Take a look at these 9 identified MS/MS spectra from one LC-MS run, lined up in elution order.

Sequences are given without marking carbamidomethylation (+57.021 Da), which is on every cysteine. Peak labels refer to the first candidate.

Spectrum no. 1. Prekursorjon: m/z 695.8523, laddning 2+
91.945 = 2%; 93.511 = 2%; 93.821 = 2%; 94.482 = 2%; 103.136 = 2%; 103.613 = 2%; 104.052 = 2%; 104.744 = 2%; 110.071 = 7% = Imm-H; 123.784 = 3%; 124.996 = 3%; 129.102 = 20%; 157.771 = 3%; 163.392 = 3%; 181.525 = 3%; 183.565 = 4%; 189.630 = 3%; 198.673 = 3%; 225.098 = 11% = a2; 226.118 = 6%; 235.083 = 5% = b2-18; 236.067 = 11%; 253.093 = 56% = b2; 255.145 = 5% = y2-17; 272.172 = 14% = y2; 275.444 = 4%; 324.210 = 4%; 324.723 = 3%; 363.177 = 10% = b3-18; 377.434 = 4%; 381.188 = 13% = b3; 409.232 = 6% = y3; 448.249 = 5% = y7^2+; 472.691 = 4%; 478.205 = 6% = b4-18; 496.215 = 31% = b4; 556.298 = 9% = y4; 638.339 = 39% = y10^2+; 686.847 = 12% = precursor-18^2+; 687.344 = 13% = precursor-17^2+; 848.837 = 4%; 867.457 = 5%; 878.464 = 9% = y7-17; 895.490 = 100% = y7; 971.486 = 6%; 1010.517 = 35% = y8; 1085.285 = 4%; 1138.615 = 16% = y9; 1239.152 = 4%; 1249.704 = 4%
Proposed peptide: DHKDPNKFHPR
Match confidence: confident
Modifications: none
Elemental formula: C61H91N21O17
Matched intensity: 77%
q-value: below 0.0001

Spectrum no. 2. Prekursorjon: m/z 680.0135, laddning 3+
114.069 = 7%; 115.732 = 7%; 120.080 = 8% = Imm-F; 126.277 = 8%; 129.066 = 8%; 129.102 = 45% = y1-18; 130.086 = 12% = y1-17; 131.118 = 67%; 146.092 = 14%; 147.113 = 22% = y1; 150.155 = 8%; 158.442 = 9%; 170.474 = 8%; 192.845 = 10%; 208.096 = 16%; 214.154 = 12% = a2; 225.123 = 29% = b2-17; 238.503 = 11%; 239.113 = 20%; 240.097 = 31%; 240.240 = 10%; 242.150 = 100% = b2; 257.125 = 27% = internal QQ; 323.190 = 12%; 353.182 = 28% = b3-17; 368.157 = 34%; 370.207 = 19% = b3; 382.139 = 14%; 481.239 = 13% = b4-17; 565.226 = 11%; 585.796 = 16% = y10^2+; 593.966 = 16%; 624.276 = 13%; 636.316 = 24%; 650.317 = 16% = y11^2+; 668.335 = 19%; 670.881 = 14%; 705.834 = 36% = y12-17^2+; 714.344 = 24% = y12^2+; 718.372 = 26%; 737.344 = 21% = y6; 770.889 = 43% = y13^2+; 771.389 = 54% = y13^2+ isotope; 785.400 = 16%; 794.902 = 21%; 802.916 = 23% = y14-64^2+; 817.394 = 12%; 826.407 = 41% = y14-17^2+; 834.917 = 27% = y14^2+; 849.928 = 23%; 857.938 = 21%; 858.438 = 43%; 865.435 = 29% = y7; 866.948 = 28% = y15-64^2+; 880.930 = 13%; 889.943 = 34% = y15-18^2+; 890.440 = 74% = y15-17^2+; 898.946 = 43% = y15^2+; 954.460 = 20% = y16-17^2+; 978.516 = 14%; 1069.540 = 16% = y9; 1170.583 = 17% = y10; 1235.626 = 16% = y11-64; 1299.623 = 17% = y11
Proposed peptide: LQQQLQETGFKGEEM(+15.99)KK
Match confidence: confident
Modifications: oxidation on M15
Elemental formula: C87H144N24O30S
Matched intensity: 61%
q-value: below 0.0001

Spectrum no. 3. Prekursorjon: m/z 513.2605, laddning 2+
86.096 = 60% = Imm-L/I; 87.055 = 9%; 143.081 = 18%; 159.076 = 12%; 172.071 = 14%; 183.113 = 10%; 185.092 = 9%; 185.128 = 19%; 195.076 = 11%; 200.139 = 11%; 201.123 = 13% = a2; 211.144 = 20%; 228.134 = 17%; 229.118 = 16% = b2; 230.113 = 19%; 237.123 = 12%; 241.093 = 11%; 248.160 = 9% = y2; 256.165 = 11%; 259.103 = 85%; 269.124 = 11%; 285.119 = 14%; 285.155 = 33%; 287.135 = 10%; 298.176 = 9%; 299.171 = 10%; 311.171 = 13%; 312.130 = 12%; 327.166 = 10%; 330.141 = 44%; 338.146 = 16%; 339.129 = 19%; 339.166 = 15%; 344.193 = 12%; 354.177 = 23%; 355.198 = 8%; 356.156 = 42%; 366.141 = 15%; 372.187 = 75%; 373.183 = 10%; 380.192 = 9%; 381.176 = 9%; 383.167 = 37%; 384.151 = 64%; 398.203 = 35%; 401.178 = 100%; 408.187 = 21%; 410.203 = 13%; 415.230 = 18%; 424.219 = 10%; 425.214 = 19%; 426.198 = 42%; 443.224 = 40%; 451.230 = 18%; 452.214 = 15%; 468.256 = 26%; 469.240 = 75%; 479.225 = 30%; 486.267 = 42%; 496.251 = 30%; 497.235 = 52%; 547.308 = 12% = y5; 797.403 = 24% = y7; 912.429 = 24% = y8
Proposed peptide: IDSYGEITK
Match confidence: probable
Modifications: none
Elemental formula: C45H72N10O17
Matched intensity: 10%
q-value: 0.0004

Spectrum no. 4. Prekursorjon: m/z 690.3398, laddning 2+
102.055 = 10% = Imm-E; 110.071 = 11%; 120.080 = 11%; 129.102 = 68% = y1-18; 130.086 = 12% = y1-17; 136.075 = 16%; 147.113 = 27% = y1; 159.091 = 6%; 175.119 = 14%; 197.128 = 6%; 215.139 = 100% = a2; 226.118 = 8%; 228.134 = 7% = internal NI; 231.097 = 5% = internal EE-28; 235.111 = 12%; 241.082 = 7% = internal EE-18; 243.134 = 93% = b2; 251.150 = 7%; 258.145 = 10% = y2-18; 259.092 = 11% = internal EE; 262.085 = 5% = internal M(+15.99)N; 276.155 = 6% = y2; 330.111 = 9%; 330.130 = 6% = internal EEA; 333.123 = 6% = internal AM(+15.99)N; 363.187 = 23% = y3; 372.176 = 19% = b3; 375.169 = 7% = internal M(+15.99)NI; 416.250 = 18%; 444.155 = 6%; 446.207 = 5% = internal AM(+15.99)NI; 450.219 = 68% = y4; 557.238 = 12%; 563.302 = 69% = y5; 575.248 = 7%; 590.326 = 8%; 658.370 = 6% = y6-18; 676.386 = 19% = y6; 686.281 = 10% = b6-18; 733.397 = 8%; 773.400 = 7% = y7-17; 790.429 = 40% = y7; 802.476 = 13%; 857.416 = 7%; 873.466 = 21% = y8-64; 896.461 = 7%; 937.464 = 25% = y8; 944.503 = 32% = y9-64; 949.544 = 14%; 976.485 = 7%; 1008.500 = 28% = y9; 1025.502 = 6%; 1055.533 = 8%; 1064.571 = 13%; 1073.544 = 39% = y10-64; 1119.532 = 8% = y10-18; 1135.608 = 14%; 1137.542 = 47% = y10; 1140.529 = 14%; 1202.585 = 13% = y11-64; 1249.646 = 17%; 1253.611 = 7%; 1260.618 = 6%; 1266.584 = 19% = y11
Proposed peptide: IEEAM(+15.99)NILSSEK
Match confidence: confident
Modifications: oxidation on M5
Elemental formula: C57H98N14O23S
Matched intensity: 75%
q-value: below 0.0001
Probably co-isolated: KNADFIVLNSTR, 2+, precursor 689.38. Ions: 175.119 -> y1, 590.326 -> y5, 802.476 -> y7, 949.544 -> y8, 1064.571 -> y9, 1135.608 -> y10, 1249.646 -> y11

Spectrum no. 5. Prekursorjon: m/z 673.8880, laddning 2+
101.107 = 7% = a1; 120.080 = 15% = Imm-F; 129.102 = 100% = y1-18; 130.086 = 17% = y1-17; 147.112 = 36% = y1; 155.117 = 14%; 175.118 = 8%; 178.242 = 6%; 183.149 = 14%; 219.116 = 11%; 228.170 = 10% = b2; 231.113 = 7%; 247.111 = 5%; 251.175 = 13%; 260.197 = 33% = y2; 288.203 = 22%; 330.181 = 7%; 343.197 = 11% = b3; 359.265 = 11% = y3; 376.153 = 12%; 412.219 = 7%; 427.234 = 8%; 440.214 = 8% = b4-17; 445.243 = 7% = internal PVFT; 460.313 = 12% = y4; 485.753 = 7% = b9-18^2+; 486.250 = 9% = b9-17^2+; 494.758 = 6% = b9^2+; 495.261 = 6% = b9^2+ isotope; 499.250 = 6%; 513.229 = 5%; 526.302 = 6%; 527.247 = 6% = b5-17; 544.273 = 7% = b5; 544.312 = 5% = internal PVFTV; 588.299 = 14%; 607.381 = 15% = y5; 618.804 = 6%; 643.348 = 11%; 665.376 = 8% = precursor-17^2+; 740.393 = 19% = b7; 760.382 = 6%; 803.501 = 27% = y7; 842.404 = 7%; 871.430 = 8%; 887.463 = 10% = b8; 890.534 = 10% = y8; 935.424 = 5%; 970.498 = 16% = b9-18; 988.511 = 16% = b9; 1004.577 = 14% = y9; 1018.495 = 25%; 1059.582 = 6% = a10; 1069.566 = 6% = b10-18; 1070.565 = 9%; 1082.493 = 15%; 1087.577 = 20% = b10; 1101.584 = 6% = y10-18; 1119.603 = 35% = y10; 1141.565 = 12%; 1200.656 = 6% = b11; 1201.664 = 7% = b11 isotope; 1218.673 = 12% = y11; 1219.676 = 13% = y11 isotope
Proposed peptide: KVDNSPVFTVIK
Match confidence: confident
Modifications: none
Elemental formula: C62H103N15O18
Matched intensity: 67%
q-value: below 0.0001

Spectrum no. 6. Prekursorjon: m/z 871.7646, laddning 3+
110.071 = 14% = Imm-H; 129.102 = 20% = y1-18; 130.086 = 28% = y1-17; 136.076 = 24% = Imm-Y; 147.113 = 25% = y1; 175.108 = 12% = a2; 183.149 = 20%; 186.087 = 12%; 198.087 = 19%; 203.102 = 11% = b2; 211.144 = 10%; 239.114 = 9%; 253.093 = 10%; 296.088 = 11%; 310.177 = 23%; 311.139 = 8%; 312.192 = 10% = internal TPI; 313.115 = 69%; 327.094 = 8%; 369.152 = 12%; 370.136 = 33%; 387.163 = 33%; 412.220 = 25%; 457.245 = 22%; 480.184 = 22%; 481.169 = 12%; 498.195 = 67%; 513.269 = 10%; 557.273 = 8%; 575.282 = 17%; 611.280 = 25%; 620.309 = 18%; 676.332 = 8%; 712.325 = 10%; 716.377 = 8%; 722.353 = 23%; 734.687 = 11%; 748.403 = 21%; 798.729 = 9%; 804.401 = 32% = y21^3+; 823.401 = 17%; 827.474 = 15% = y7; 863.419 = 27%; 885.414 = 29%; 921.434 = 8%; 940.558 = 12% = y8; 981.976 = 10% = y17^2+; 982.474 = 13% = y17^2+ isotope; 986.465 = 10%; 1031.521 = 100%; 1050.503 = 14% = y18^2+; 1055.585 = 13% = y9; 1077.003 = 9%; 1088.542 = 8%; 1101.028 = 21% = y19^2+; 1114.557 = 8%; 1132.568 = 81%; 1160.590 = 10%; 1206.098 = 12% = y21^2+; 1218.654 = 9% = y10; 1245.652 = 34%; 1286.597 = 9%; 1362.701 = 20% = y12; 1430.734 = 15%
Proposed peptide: TTPITHDDLEQGSYDLARPENLK
Match confidence: probable
Modifications: none
Elemental formula: C112H177N31O41
Matched intensity: 25%
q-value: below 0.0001

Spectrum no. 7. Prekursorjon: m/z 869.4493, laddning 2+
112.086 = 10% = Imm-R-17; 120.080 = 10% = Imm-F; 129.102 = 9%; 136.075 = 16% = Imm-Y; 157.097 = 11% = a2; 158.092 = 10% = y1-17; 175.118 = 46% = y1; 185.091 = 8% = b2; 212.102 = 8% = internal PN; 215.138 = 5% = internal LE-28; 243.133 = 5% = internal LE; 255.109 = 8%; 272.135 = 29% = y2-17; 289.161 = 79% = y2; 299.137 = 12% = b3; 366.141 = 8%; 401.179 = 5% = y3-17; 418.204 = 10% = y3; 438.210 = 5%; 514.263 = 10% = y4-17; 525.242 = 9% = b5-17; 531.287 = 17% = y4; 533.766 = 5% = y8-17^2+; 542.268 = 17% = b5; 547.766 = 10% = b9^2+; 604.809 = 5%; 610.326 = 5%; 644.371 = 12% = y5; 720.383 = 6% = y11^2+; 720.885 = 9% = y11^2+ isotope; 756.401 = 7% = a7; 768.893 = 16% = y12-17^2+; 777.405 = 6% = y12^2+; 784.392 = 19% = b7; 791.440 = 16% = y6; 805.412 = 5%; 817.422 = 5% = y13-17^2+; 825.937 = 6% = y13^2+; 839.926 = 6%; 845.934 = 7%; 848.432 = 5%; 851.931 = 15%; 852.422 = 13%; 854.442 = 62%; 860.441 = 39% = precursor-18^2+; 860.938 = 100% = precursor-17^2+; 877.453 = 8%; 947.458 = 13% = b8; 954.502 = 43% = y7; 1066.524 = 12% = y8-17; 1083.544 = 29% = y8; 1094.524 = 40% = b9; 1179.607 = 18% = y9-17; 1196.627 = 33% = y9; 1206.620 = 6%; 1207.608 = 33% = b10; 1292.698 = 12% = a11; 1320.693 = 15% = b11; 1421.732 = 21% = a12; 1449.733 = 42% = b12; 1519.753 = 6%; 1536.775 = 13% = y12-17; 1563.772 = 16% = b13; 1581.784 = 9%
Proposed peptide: SPNSRLEYFILENR
Match confidence: confident
Modifications: none
Elemental formula: C77H120N22O24
Matched intensity: 83%
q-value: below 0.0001

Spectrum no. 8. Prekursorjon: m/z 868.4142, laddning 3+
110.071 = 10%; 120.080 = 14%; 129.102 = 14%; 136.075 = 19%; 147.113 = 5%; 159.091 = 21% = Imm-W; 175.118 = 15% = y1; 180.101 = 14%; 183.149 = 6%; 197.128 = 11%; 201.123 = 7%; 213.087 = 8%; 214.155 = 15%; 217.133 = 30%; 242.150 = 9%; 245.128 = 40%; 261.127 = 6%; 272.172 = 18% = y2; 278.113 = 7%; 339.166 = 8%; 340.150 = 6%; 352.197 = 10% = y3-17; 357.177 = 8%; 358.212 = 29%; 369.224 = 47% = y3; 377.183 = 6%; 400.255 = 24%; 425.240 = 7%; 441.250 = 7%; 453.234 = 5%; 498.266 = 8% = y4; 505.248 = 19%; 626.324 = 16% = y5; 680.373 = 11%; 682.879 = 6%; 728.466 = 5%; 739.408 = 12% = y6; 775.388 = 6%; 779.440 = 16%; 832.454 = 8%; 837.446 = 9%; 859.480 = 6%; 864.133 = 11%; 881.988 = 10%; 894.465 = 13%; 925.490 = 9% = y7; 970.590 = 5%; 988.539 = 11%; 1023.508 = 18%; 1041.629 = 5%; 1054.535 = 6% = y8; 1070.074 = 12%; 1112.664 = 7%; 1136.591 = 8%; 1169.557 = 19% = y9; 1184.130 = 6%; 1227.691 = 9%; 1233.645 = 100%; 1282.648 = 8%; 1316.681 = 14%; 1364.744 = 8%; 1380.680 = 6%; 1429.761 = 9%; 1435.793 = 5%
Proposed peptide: WSDKVMELMNTVDEWIQEPPR
Match confidence: probable
Modifications: none
Elemental formula: C115H175N29O36S2
Matched intensity: 21%
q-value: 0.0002
Species: Prevotella intermedia

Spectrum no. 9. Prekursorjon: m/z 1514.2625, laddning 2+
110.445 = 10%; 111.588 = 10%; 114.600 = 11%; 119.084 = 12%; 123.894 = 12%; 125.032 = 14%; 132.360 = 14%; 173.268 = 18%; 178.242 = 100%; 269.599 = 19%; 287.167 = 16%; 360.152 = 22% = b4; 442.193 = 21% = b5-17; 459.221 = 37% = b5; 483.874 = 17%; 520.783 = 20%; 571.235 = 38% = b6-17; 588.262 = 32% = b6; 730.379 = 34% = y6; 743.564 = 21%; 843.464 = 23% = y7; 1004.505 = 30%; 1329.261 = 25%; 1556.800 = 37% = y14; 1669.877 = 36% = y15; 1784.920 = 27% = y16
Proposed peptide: SSANVEVLTQDVDIAADEAQKLTFTFSK
Match confidence: probable
Modifications: none
Elemental formula: C132H211N33O48
Matched intensity: 47%
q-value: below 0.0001

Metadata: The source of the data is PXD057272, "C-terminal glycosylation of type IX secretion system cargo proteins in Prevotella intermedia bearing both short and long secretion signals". In terms of species, the sample is from Prevotella intermedia ATCC 25611 = DSM 20706. The sample: strain: ATCC 25611; medium: brain-heart infusion and tryptic soy broth with hemin, vitamin K and cysteine; time: 24 h growth. The peptides come from proteins digested with trypsin. Acquisition was done on Orbitrap Fusion Lumos.